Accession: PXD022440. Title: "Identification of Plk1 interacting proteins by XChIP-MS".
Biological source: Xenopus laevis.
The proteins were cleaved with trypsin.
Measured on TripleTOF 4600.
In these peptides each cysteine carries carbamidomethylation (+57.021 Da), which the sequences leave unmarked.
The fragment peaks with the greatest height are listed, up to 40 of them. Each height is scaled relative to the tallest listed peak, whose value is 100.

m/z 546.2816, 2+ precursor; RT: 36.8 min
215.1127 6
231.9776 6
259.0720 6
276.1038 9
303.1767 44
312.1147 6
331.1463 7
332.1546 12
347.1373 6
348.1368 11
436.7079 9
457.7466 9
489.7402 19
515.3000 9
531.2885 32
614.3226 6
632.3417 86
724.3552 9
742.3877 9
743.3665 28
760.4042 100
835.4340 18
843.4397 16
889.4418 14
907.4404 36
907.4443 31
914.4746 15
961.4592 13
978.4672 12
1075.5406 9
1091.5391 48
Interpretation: IAM(ox)QTLDAGR, confident, 99%
Formula: C44H78N14O16S
Theoretical neutral mass: 1090.5441 Da
Precursor error: +4.2 ppm
Cleavages seen: 6 of 9
Protein: Short-chain specific acyl-CoA dehydrogenase, mitochondrial (acads.L, Q7T0Y5)
Organism: Xenopus laevis
Neutral mass: 1090.549 Da
Order not fixed by the main ion series: L6-D7, A8-R10
Marked peaks:
mz,ion
215.1127,y2-NH3
276.1038,int. M(ox)Q
303.1767,y3
489.7402,y9++
531.2885,y5
614.3226,y6-H2O
632.3417,y6
742.3877,y7-H2O
743.3665,y7-NH3
760.4042,y7
843.4397,y8-CH4SO
889.4418,y8-H2O
907.4404,y8
914.4746,y9-CH4SO
961.4592,y9-NH3
978.4672,y9